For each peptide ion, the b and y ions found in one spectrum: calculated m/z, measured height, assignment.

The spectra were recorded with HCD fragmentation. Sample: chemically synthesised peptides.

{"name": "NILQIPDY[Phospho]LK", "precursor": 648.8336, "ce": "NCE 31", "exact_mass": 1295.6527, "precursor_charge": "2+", "mz": [147.113, 228.134, 260.197, 341.218, 358.157, 469.277, 503.227, 535.270, 582.361, 618.253, 715.306, 828.390, 1069.533], "intensity": [1, 45, 1, 20, 2, 10, 6, 1, 3, 4, 100, 36, 36], "ann": ["y1", "b2", "y2", "b3", "y5++", "b4", "y3", "y8++", "b5", "y4", "y5", "y6", "y8"]}

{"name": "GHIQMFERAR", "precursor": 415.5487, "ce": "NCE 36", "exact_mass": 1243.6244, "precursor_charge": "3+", "mz": [175.119, 195.088, 201.632, 246.156, 266.154, 308.172, 339.688, 402.257, 405.208, 436.230, 469.237, 525.779, 531.300, 678.368, 809.409], "intensity": [42, 100, 10, 16, 4, 12, 4, 4, 13, 4, 34, 65, 2, 7, 8], "ann": ["y1", "b2", "y3++", "y2", "y4++", "b3", "y5++", "y3", "y6++", "b4", "y7++", "y8++", "y4", "y5", "y6"]}

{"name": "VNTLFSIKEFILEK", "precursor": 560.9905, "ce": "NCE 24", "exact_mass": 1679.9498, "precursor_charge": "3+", "mz": [147.113, 214.119, 315.166, 389.239, 453.768, 553.826, 627.361, 649.392, 683.903, 734.427, 778.435, 791.448, 906.529, 1106.646, 1253.714], "intensity": [3, 21, 4, 3, 2, 6, 35, 2, 22, 100, 3, 84, 4, 3, 2], "ann": ["y1", "b2", "b3", "y3", "y7++", "y9++", "y10++", "y5", "y11++", "y12++", "y6", "y13++", "y7", "y9", "y10"]}

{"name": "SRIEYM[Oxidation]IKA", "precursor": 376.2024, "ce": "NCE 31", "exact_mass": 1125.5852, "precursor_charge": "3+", "mz": [218.150, 243.637, 244.140, 321.170, 331.234, 357.224, 478.269, 486.267, 641.333, 649.330, 796.366], "intensity": [48, 3, 76, 3, 26, 38, 28, 100, 6, 34, 2], "ann": ["y2", "b4++", "b2", "y5++", "y3", "b3", "y4", "b4", "y5", "b5", "b6"]}

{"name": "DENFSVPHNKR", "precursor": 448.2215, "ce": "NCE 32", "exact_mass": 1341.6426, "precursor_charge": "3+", "mz": [175.119, 245.077, 277.662, 303.214, 326.188, 359.120, 375.722, 417.257, 419.238, 492.772, 549.794, 554.316, 651.369, 750.437, 837.469], "intensity": [14, 22, 17, 3, 94, 5, 12, 12, 12, 11, 8, 13, 100, 7, 16], "ann": ["y1", "b2", "y4++", "y2", "y5++", "b3", "y6++", "y3", "y7++", "y8++", "y9++", "y4", "y5", "y6", "y7"]}

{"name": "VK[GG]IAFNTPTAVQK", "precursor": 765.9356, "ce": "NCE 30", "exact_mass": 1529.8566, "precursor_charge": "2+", "mz": [147.113, 275.171, 342.214, 374.240, 445.277, 455.298, 526.335, 546.325, 579.319, 643.377, 673.403, 716.401, 744.425, 787.446, 858.468, 888.494, 1005.536, 1076.573, 1086.594, 1157.631, 1189.658, 1256.700], "intensity": [8, 18, 37, 14, 14, 30, 12, 5, 2, 59, 9, 17, 23, 4, 34, 11, 51, 100, 2, 7, 98, 5], "ann": ["y1", "y2", "b2", "y3", "y4", "b3", "b4", "y5", "b10++", "y6", "b5", "y12++", "y7", "b6", "y8", "b7", "y9", "y10", "b9", "b10", "y11", "b11"]}

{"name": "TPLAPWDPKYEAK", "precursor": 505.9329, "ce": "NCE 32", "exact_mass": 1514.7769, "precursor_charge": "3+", "mz": [147.113, 199.108, 218.150, 312.192, 347.193, 368.205, 383.229, 510.256, 518.759, 567.285, 602.803, 638.351, 659.346, 707.872, 735.404, 781.388, 850.430, 1036.510, 1133.563], "intensity": [9, 11, 24, 12, 3, 100, 17, 23, 3, 54, 23, 14, 4, 2, 25, 7, 11, 6, 7], "ann": ["y1", "b2", "y2", "b3", "y3", "y6++", "b4", "y4", "y8++", "y9++", "y10++", "y5", "y11++", "y12++", "y6", "b7", "y7", "y8", "y9"]}